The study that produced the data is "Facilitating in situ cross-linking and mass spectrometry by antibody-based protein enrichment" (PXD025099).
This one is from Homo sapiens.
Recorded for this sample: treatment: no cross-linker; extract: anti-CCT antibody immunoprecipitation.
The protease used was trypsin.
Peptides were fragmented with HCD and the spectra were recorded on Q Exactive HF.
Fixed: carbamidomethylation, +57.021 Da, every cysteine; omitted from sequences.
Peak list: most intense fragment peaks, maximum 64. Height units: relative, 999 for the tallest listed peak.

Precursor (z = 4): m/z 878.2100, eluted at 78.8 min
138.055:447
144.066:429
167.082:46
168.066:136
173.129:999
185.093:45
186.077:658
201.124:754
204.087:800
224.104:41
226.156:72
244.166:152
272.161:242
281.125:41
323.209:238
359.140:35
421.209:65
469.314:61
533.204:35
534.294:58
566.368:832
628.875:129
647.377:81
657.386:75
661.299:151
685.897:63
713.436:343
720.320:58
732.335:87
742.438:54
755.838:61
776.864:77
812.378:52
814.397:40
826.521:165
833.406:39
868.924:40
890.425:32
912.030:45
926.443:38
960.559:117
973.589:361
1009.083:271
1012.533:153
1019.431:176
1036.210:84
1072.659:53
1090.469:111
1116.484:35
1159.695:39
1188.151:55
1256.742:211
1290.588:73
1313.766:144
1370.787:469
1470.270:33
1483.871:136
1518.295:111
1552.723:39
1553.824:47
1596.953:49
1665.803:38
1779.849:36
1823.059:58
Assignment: no confident match
Observed mass: 3508.811 Da